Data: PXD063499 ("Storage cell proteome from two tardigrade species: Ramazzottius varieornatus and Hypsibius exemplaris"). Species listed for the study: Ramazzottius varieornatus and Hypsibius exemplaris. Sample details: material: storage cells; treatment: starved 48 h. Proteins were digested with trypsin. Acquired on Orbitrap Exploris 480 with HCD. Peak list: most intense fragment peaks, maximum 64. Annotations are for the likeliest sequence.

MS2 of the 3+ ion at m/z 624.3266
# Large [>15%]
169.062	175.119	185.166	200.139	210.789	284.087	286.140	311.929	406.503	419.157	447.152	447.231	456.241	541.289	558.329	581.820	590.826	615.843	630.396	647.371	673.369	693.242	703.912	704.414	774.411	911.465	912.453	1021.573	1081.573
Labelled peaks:
175.119  y1+ +R
558.329  y5+
673.369  y6+ +D
774.411  y7+ +T
911.465  y8+ +H
456.241  y8++
1081.573  y10+ +GL
541.289  y10++
590.826  y11++ +V
647.371  y12++ +I
703.912  y13++ +L
447.231  y8-H2O++
581.820  y11-H2O++
169.062  b2-H2O+
284.087  b3-H2O+
447.152  b4-H2O+
286.140  DAV internal
704.414  y13++ M+1
Best hit: EGDYLIVGLHTDAVVNR
Assignment confidence: very high, 99%
Mods: none | Molecular formula: C82H131N23O27 | Calculated monoisotopic mass: 1869.9585 Da | Mass error: -0.3 ppm | Cleavages seen: 9 of 16 | Source protein: ethanolamine-phosphate cytidylyltransferase (RvY_06925-1, A0A1D1V098) | Protein's organism: Ramazzottius varieornatus